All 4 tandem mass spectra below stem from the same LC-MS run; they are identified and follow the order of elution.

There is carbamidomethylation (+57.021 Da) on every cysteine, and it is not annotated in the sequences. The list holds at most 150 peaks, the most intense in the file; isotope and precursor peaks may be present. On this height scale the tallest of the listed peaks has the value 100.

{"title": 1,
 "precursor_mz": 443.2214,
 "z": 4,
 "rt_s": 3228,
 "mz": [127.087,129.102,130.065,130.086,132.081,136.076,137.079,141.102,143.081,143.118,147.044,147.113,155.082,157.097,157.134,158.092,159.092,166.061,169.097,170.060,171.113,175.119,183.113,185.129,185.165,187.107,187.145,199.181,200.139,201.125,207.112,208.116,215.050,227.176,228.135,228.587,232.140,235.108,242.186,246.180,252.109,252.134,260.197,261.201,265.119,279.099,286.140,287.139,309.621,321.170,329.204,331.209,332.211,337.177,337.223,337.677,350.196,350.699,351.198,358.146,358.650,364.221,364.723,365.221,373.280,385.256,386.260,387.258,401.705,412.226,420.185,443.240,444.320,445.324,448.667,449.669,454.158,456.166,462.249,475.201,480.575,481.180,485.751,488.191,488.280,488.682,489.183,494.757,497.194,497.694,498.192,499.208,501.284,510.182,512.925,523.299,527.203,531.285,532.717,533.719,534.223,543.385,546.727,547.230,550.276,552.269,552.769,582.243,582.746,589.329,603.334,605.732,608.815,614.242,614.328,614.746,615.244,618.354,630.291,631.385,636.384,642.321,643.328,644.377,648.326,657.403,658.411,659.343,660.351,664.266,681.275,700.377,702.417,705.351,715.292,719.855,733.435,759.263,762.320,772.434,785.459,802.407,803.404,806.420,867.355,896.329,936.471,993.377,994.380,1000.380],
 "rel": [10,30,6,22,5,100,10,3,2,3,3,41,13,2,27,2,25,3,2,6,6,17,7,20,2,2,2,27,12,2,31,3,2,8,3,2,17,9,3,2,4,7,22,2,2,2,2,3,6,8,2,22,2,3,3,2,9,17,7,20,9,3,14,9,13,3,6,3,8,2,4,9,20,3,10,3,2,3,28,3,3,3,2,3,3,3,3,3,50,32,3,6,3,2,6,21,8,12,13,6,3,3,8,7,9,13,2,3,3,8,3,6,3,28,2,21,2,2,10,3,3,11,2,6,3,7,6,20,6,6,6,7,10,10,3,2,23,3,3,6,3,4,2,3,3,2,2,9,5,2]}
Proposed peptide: YAPHNNHDYDVALIK
Confidence: probable, 90%
Peak labels: 129.102 [y1-H2O] | 130.086 [y1-NH3] | 136.076 [Y immonium] | 137.079 [Y immonium 13C] | 147.113 [y1] | 187.145 [y3++] | 207.112 [a2] | 208.116 [a2 13C] | 235.108 [b2] | 242.186 [y2-H2O] | 260.197 [y2] | 261.201 [y2 13C] | 286.140 [int(DVA)] | 373.280 [y3] | 475.201 [b8++] | 481.180 [int(NNHD)] | 543.385 [y5] | 605.732 [b10-NH3++] | 614.242 [b10++] | 614.746 [b10++ 13C] | 615.244 [b10++ 13C2] | 642.321 [y11-H2O++] | 715.292 [int(PHNNHD)] | 719.855 [y12++]

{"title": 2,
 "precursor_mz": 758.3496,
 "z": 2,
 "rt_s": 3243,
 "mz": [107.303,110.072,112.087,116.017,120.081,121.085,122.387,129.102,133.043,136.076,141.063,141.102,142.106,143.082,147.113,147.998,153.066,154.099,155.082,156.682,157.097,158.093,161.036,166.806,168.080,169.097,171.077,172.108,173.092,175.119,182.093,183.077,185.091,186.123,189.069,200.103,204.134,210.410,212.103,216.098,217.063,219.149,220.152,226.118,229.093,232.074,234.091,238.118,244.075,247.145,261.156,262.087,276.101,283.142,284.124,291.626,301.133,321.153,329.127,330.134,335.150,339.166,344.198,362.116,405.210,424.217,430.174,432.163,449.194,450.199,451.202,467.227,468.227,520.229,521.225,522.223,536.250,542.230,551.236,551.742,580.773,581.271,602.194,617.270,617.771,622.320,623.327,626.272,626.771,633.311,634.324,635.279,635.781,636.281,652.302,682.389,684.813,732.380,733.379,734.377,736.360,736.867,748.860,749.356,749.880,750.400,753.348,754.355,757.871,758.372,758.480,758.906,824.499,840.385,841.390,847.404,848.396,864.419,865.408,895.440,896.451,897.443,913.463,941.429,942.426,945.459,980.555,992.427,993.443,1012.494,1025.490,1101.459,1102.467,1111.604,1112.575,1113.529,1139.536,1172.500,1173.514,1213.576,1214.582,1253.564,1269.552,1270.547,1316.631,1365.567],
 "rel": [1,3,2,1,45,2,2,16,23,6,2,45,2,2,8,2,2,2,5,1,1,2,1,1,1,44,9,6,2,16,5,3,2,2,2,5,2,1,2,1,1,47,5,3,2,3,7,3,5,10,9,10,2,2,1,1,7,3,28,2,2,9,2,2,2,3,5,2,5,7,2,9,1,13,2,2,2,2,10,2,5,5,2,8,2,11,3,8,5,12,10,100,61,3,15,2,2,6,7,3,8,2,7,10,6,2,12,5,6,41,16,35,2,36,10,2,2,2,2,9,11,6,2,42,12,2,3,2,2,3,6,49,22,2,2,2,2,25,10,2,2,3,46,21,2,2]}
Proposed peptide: FVPACTSTGQYER
Confidence: confident, 99%
Peak labels: 112.087 [R-NH3 immonium] | 120.081 [F immonium] | 121.085 [F immonium 13C] | 133.043 [C(cam) immonium] | 136.076 [Y immonium] | 141.102 [int(PA-CO)] | 142.106 [int(PA-CO) 13C] | 158.093 [y1-NH3] | 169.097 [int(PA)] | 175.119 [y1] | 219.149 [a2] | 220.152 [a2 13C] | 232.074 [int(AC)] | 234.091 [int(CT-CO)] | 244.075 [int(CT-H2O)] | 247.145 [b2] | 262.087 [int(CT)] | 329.127 [int(PAC)] | 344.198 [b3] | 430.174 [int(PACT)] | 450.199 [y3-NH3] | 451.202 [y3-NH3 13C] | 467.227 [y3] | 468.227 [y3 13C] | 542.230 [y9-H2O++] | 551.236 [y9++] | 551.742 [y9++ 13C] | 626.272 [y11-H2O++] | 626.771 [y11-H2O++ 13C] | 635.279 [y11++] | 635.781 [y11++ 13C] | 636.281 [y11++ 13C2] | 652.302 [y5] | 684.813 [y12++] | 753.348 [y6] | 754.355 [y6 13C] | 840.385 [y7] | 841.390 [y7 13C] | 941.429 [y8] | 942.426 [y8 13C] | 1101.459 [y9] | 1102.467 [y9 13C] | 1172.500 [y10] | 1173.514 [y10 13C] | 1269.552 [y11] | 1270.547 [y11 13C]

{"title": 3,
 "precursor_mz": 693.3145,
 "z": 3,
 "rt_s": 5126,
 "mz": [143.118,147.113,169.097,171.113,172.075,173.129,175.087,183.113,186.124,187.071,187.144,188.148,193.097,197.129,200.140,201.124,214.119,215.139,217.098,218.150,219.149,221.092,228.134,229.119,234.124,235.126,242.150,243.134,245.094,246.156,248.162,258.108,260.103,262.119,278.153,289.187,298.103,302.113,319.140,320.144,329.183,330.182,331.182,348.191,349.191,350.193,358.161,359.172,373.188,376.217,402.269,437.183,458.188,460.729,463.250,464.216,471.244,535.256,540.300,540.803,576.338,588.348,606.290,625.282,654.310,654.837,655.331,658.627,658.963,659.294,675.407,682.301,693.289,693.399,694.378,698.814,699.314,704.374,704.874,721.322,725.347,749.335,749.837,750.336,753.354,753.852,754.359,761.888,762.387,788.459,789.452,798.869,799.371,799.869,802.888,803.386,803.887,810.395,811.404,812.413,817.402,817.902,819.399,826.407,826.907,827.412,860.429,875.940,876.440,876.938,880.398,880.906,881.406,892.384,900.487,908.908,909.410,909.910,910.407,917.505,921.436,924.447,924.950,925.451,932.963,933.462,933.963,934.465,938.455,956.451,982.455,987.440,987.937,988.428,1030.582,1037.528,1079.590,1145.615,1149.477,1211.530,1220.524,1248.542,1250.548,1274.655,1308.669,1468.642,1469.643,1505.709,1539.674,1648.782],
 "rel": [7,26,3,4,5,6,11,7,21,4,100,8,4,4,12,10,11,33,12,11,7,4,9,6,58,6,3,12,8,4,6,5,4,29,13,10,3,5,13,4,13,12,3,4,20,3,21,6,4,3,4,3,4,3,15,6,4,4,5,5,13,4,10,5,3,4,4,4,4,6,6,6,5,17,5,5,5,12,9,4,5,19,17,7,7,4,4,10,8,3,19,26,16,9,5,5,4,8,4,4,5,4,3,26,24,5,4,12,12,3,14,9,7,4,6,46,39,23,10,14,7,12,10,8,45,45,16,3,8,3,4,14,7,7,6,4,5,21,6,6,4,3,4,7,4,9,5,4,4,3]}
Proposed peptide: NFGYVTFRDEQDAADAMK
Confidence: confident, 99%
Peak labels: 147.113 [y1] | 234.124 [a2] | 235.126 [a2 13C] | 245.094 [b2-NH3] | 258.108 [int(DAA)] | 262.119 [b2] | 278.153 [y2] | 302.113 [b3-NH3] | 319.140 [b3] | 320.144 [b3 13C] | 330.182 [int(VTF-H2O)] | 331.182 [y3-H2O] | 348.191 [int(VTF)] | 349.191 [y3] | 350.193 [y3 13C] | 464.216 [y4] | 535.256 [y5] | 606.290 [y6] | 625.282 [y11++] | 698.814 [y12++] | 699.314 [y12++ 13C] | 721.322 [y7] | 749.335 [y13++] | 749.837 [y13++ 13C] | 750.336 [y13++ 13C2] | 798.869 [y14++] | 799.371 [y14++ 13C] | 799.869 [y14++ 13C2] | 880.398 [y15++] | 880.906 [y15++ 13C] | 881.406 [y15++ 13C2] | 892.384 [b16-NH3++] | 908.908 [y16++] | 909.410 [y16++ 13C] | 909.910 [y16++ 13C2] | 910.407 [y16++ 13C3] | 982.455 [y17++] | 1211.530 [b10-H2O]

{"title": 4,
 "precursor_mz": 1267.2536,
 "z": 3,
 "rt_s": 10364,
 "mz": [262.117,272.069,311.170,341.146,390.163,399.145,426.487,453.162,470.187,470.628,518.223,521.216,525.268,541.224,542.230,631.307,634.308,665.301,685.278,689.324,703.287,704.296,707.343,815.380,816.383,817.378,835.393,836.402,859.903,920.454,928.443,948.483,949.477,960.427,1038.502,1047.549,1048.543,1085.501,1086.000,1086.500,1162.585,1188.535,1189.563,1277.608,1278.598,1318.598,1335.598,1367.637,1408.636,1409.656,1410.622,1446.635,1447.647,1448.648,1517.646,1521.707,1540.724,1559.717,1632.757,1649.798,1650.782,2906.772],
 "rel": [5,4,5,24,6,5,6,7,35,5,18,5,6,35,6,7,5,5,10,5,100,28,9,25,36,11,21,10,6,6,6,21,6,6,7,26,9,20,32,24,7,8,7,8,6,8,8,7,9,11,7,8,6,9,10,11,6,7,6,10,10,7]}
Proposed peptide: IGFPEYQLVDDMIQCVNFLAEEEDKLPNEEASG
Confidence: probable, 90%
Peak labels: 262.117 [int(NF)] | 341.146 [int(PNE)] | 390.163 [int(PEY)] | 470.187 [int(PNEE)] | 518.223 [int(PEYQ)] | 521.216 [int(CVNF)] | 541.224 [int(PNEEA)] | 542.230 [int(PNEEA) 13C] | 631.307 [int(PEYQL)] | 685.278 [y7-H2O] | 689.324 [b6-H2O] | 703.287 [y7] | 704.296 [y7 13C] | 707.343 [b6] | 816.383 [y8] | 835.393 [b7] | 836.402 [b7 13C] | 948.483 [b8] | 1047.549 [b9] | 1162.585 [b10] | 1188.535 [y11] | 1277.608 [b11] | 1408.636 [b12] | 1446.635 [y13] | 1447.647 [y13 13C] | 1448.648 [y13 13C2] | 1517.646 [y14] | 1521.707 [b13] | 1540.724 [b26-NH3++] | 1632.757 [b14-NH3] | 1649.798 [b14]

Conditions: Sample organism: Nematostella vectensis. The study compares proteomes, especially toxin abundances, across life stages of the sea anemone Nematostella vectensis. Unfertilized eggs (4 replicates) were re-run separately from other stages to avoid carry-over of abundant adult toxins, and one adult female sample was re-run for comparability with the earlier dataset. Proteolysis: trypsin. Instrument and fragmentation method: Q Exactive, HCD.